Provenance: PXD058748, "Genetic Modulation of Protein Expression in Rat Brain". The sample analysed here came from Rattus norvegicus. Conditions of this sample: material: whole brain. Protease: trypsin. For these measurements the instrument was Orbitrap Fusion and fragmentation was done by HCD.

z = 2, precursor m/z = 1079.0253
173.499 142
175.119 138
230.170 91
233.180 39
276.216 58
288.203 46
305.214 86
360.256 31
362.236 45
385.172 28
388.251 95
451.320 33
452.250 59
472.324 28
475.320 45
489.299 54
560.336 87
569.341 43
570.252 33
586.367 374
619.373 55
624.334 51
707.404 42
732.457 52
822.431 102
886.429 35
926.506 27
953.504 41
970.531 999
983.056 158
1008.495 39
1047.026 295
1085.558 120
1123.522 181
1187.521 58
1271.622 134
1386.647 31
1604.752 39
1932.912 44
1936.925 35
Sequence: (tmtpro)-M(ox)TAFDADDPATDNALLR
Estimated confidence: high
Runners-up: none
Intensity explained: 77%; Backbone bonds with an ion: 11 of 16; From protein: Cadherin-13 (Cdh13, F1M7X3); Observed mass: 2156.036 Da; Stretches of unproven order: A6-D7, P9-D12, A14-L15
Fragment annotation: y1 175.119, y2 288.203, tag ion 305.214, internal DPAT 385.172, b1 452.250, y4 472.324, b2-CH4SO 489.299, b3-CH4SO 560.336, y5-NH3 569.341, internal PATDNA 570.252, y5 586.367, b3 624.334, b4-CH4SO 707.404, b5-CH4SO 822.431, b5 886.429, y9-NH3 953.504, y9 970.531, b7-CH4SO 1008.495, precursor-CH4SO++ 1047.026, y10 1085.558, b8-CH4SO 1123.522, b8 1187.521, y12 1271.622, y13 1386.647, y15 1604.752